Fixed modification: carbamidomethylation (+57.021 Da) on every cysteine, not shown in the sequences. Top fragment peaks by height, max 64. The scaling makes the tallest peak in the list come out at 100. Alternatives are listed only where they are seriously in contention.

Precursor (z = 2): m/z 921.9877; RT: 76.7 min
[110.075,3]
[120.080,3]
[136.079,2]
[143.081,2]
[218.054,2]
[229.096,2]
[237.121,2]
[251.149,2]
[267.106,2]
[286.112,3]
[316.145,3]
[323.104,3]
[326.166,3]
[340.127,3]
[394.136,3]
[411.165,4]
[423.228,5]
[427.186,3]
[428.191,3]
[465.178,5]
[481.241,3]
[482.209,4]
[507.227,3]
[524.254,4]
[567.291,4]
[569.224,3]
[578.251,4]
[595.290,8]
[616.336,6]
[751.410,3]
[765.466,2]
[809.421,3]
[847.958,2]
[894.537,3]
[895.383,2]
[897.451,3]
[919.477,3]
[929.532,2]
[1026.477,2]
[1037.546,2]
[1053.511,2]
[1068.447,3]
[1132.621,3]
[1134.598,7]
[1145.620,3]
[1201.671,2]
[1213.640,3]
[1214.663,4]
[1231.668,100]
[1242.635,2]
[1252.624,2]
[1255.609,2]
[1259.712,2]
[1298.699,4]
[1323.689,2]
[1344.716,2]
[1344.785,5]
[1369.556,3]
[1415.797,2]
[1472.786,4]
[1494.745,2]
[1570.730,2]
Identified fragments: 1037.546 [y9] | 1134.598 [y10 +P] | 1231.668 [y11 +P] | 616.336 [y11^2] | 1415.797 [y13 +AL] | 1472.786 [y14 +G] | 143.081 [b2 +AA] | 428.191 [b5 +NNG] | 1213.640 [y11-18] | 1214.663 [y11-17] | 411.165 [b5-17] | 482.209 [b6-17] | 595.290 [b7-17] | 286.112 [int NNG] | 136.079 [imm(Y)]
First choice: AANNGALPPDLSYIISAR
Probability: 90%
Monoisotopic mass: 1841.9636 Da
Bond coverage: 6 of 17
Precursor neutral mass: 1841.961 Da

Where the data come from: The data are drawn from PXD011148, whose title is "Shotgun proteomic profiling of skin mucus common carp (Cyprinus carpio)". The biological source of the sample is Cyprinus carpio. The sample: material: skin mucus; treatment: Ichthyophthirius multifiliis exposure by cohabitation; time: 9 days post-exposure; group: exposed 9 days. The proteins were cleaved with trypsin. The instrument was TripleTOF 5600.